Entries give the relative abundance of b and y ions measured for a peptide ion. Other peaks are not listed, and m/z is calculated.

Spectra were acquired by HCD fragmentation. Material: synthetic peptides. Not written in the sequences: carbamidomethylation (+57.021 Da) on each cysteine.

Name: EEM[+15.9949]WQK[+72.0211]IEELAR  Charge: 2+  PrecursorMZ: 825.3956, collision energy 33
175.119	266	y1
246.156	129	y2
259.092	111	b2
359.240	230	y3
406.128	177	b3
488.283	182	y4
529.796	47	y8^2
617.325	498	y5
730.409	689	y6
930.525	999	y7
1058.584	596	y8
1244.663	513	y9

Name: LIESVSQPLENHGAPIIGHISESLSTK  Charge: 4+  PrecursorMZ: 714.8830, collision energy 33
147.113	138	y1
227.175	415	b2
248.160	38	y2
335.193	86	y3
356.218	73	b3
501.267	86	y9^2
535.309	64	y5
664.351	54	y6
691.388	144	y13^2
700.708	445	y20^3
751.383	301	y7
755.417	111	y15^2
772.405	105	y22^3
823.947	60	y16^2
864.467	261	y8
880.968	67	y17^2
1001.526	63	y9
1050.558	999	y20^2
1058.548	244	y10
1158.103	204	y22^2
1171.632	64	y11
1381.769	225	y13
1509.827	76	y15

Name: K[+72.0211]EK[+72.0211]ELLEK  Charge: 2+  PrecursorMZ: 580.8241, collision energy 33
147.113	999	y1
276.155	377	y2
330.166	586	b2
389.239	252	y3
443.250	291	b6^2
502.324	175	y4
530.282	259	b3
631.366	315	y5
659.325	274	b4
772.409	497	b5
831.482	927	y6
885.493	48	b6
960.525	580	y7

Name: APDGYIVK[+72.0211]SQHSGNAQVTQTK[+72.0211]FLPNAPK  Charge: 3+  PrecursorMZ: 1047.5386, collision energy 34
147.113	69	y1
169.097	83	b2
244.166	357	y2
284.124	78	b3
315.203	142	y3
320.195	22	y6^2
341.146	131	b4
429.246	38	y4
504.209	220	b5
526.298	999	y5
544.311	24	y9^2
617.293	192	b6
639.382	202	y6
678.333	26	b12^2
716.361	96	b7
763.865	83	b14^2
786.451	165	y7
799.384	31	b15^2
863.413	91	b16^2
916.477	61	b8
986.567	117	y8
1003.509	22	b9
1005.524	29	y18^2
1087.615	201	y9
1113.069	25	y20^2
1131.568	25	b10
1213.127	43	y21^2
1215.673	97	y10
1262.661	39	y22^2
1268.627	30	b11
1316.721	263	y11
1319.203	42	y23^2
1412.680	22	b13
1415.789	84	y12
1543.848	29	y13
1597.760	40	b15
1725.819	31	b16

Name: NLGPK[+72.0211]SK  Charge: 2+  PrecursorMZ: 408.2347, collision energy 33
147.113	999	y1
228.134	209	b2
234.145	191	y2
285.156	809	b3
291.666	58	b5^2
382.208	72	b4